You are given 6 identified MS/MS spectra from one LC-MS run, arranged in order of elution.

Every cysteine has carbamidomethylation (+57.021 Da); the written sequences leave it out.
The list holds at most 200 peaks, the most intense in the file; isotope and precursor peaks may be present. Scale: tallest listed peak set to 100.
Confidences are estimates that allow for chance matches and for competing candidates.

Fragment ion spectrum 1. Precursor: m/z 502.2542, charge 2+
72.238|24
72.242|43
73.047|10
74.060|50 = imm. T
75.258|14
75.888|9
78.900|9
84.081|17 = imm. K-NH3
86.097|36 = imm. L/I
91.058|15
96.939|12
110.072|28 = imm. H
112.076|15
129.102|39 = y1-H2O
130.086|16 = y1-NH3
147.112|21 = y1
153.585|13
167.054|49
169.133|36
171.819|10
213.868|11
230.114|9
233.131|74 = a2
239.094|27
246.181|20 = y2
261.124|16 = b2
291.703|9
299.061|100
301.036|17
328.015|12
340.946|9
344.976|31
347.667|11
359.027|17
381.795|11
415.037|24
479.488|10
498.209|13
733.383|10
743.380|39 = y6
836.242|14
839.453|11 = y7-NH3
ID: M(+15.99)ITQMHVK
Est. probability: 90%
Mods: oxidation on M1
Calculated monoisotopic mass: 1002.4991 Da

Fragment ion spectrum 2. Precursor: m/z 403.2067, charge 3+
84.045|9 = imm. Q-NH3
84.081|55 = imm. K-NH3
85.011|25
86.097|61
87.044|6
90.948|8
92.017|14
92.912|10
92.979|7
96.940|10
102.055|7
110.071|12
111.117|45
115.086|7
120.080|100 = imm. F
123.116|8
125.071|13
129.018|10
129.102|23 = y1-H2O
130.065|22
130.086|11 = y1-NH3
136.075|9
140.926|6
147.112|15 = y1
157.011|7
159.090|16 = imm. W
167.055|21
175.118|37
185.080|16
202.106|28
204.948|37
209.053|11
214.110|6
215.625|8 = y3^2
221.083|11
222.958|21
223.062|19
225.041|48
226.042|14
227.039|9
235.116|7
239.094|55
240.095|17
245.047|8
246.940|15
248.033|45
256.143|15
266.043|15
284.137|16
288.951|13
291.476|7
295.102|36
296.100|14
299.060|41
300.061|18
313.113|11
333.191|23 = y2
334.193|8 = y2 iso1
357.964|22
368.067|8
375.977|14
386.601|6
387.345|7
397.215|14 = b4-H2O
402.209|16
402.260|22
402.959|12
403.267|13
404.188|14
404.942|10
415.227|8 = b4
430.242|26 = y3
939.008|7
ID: KGQTFTDPWK
Est. probability: 90%
Mods: none
Calculated monoisotopic mass: 1206.6033 Da

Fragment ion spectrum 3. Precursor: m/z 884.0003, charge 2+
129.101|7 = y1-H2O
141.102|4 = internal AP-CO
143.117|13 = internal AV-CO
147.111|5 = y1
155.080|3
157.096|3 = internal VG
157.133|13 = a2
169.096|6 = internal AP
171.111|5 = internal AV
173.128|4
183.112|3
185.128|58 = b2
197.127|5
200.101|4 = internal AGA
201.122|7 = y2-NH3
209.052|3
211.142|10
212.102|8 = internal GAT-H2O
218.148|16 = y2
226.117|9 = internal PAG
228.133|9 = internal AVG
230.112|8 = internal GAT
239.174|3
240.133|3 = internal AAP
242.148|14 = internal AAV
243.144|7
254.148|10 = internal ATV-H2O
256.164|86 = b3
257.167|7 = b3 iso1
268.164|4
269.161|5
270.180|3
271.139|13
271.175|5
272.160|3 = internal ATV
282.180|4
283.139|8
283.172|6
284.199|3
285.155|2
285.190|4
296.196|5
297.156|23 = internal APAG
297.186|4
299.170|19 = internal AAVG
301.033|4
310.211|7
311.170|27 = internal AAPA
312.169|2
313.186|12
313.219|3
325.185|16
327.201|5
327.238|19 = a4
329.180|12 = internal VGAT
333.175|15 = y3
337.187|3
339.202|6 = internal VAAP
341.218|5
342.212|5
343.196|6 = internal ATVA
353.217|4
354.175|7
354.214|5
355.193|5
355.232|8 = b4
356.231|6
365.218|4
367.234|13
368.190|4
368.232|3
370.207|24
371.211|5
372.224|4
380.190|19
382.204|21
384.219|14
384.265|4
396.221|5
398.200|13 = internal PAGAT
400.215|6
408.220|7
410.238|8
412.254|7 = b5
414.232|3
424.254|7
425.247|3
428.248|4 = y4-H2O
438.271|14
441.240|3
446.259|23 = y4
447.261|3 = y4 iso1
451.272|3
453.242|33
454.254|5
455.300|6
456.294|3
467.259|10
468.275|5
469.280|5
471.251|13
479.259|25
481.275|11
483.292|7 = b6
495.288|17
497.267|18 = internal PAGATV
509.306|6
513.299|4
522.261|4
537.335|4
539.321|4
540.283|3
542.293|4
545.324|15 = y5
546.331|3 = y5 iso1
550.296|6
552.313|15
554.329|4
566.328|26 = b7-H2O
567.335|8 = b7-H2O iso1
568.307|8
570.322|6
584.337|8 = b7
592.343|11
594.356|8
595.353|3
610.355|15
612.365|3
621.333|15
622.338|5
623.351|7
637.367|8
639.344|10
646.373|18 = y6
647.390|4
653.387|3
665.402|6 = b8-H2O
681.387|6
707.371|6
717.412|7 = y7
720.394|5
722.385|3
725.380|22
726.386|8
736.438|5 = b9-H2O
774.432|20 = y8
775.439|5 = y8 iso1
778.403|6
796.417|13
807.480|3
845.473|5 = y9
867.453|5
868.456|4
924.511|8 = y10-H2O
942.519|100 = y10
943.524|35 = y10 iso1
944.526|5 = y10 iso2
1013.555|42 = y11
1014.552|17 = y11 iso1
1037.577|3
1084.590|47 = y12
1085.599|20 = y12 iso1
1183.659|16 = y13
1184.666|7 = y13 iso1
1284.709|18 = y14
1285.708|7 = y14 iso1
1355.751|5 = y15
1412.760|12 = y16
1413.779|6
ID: IAAVGATVAAPAGATVIDAK
Est. probability: 99%
Mods: none
Calculated monoisotopic mass: 1765.9938 Da

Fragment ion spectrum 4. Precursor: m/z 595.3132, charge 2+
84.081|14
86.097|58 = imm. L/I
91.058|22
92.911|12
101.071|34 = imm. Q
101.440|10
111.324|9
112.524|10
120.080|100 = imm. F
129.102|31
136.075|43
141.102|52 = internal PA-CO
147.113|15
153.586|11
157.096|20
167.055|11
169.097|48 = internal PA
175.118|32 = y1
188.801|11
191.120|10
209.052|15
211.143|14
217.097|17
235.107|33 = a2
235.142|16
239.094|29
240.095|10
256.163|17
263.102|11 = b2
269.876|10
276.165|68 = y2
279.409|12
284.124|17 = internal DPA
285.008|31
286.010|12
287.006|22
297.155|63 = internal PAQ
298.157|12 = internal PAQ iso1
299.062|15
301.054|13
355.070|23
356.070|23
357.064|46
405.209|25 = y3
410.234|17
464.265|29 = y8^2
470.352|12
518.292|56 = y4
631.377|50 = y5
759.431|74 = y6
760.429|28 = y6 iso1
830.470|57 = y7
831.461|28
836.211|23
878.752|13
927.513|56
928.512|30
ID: FDPAQILETR
Est. probability: 99%
Mods: none
Calculated monoisotopic mass: 1188.6139 Da

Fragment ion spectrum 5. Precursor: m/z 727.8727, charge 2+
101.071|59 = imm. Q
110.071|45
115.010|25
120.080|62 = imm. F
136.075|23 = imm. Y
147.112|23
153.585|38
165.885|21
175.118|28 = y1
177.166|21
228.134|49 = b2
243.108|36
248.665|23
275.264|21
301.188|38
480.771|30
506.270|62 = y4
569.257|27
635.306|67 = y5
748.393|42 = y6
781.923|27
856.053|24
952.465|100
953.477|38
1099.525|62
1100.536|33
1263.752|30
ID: INQFGFIEAPYR
Est. probability: 90%
Mods: none
Calculated monoisotopic mass: 1453.7354 Da

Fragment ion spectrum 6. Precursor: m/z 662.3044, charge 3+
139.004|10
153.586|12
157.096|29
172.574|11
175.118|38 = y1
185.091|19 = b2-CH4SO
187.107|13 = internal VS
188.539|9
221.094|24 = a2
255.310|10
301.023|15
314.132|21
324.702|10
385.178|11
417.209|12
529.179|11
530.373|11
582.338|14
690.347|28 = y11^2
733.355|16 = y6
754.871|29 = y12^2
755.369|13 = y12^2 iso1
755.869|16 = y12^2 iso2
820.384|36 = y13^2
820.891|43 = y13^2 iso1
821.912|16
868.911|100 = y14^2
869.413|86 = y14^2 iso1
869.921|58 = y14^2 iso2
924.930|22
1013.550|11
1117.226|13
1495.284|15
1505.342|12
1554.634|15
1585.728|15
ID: M(+15.99)TPMETFRELENVSER
Est. probability: 90%
Mods: oxidation on M1
Calculated monoisotopic mass: 1983.9030 Da

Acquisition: The sample was sourced from Nitrospira moscoviensis. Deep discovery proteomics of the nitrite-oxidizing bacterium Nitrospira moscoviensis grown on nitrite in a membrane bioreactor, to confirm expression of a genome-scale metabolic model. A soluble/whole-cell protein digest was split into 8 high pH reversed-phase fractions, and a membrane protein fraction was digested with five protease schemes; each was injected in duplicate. The proteins underwent trypsin digestion. Spectrometer: Q Exactive.